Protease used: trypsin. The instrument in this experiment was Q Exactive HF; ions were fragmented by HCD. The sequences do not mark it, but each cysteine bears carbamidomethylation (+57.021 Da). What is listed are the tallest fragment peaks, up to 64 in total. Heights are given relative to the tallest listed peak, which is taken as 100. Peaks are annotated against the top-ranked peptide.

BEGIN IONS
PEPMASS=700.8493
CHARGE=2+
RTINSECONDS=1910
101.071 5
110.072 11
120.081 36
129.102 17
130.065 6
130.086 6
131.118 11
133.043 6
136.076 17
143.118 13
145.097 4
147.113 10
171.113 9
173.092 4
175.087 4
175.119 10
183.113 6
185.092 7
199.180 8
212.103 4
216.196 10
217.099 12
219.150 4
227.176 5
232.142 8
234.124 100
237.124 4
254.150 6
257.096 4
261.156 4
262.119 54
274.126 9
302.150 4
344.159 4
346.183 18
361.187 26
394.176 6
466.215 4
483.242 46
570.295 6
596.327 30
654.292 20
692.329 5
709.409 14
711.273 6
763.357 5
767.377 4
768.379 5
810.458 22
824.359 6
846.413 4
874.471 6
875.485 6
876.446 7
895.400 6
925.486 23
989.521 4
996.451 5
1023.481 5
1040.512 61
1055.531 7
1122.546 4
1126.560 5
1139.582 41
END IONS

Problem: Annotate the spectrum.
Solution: {"y1": 175.119, "y2": 232.142, "y3": 346.183, "y4": 483.242, "y5": 596.327, "y6": 709.409, "y7": 810.458, "y8": 925.486, "y9": 1040.512, "y10": 1139.582, "y10 2+": 570.295, "b2": 262.119, "b3": 361.187, "y4-NH3": 466.215, "y9-NH3": 1023.481, "y10-NH3": 1122.546, "b3-NH3": 344.159, "a2": 234.124, "internal LI-CO": 199.180, "internal LI": 227.176, "imm. H": 110.072, "imm. F": 120.081}

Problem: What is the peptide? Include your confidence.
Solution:
  NFVDDTLIHNGR [99%]

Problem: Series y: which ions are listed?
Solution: y1, y2, y3, y4, y5, y6, y7, y8, y9 and y10.

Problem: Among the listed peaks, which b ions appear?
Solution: b2 and b3.